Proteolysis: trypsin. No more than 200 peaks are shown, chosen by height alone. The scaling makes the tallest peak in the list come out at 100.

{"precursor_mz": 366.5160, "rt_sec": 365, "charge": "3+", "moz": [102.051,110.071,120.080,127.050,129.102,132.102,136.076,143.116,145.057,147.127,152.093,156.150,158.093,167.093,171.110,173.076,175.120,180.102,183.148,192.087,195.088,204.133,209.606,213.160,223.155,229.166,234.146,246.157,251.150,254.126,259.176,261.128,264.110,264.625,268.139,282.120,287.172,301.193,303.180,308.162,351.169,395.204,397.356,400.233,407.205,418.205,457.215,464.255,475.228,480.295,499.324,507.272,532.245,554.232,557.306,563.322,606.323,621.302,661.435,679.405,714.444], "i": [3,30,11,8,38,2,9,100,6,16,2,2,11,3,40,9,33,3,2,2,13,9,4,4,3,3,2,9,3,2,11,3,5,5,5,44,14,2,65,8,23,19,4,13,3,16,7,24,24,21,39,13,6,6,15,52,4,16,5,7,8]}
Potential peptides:
1. SGHLLDGDGAR (high, 99%)
Formula: C44H72N16O17 | Matched intensity: 32% | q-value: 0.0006 | Observed mass: 1096.526 Da | Order not fixed by the main ion series: S1-H3, L5-D6
Fragment matches:
y3+	303.180
b3+	282.120
y1+	175.120
imm. H	110.071
y5+	475.228
b4+	395.204
y4+	418.205
y1-NH3+	158.093
y2+	246.157
b2-H2O+	127.050
y5-H2O+	457.215
b3-H2O+	264.110
y4++	209.606
y3++	152.093
a3+	254.126